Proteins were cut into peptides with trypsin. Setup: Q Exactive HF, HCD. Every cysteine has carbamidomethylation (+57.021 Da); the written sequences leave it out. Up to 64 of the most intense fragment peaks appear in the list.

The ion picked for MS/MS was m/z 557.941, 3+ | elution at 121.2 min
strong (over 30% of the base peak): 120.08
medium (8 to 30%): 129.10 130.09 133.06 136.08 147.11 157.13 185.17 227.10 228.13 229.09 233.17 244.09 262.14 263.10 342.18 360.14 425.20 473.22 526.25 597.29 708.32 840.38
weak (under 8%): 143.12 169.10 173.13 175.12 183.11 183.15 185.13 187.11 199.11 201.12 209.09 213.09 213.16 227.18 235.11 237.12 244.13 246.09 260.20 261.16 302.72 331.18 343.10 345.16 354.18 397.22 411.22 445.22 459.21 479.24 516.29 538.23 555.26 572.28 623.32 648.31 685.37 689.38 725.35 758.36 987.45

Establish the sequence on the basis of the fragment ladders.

The neutral mass calculated from the precursor m/z 557.941 and charge 3+ is 1670.801 Da.

y ladder, read from the C-terminal end, beginning with water plus a proton (19.018):
y1 147.11: +128.09 = K
y2 262.14: +115.03 = D
y3 425.20: +163.06 = Y
y4 526.25: +101.05 = T
y5 597.29: +71.04 = A
y6 725.35: +128.06 = Q
y7 840.38: +115.03 = D
y8 987.45: +147.07 = F
Step from the last y ion to MH+: 684.36 = a gap, not read here

b series, N-terminal residue first, counted from a proton (1.007):
b2 228.13: +227.12 = a gap consistent with A + R, or L/I + N, or Q + V
b3 342.18: +114.05 = N
b4 473.22: +131.04 = M
b5 572.28: +99.06 = V
b6 685.37: +113.09 = L/I

These singly charged ions give only part of the sequence: <227.12>NMVLFDQATYDK. Any L could be I.

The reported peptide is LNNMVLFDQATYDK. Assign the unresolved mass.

227.12 = LN (calculated 227.127)
Calculated mass 1670.797 Da; observed 1670.801 Da.

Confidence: 0.99
Labelled peaks: F immonium = 120.08, y1-H2O = 129.10, y1-NH3 = 130.09, Y immonium = 136.08, y1 = 147.11, int. VL-CO = 185.17, int. VL = 213.16, b2 = 228.13, int. NN = 229.09, int. LF-CO = 233.17, int. FD-CO = 235.11, int. DQ = 244.09, y2-H2O = 244.13, int. NM = 246.09, int. LF = 261.16, y2 = 262.14, int. FD = 263.10, b3 = 342.18, int. NMV = 345.16, y6-H2O(2+) = 354.18, int. NNM = 360.14, y3 = 425.20, a4 = 445.22, int. NNMV = 459.21, b4 = 473.22, y4 = 526.25, b5-NH3 = 555.26, b5 = 572.28, y5 = 597.29, b6 = 685.37, y6-NH3 = 708.32, y6 = 725.35, y7 = 840.38, y8 = 987.45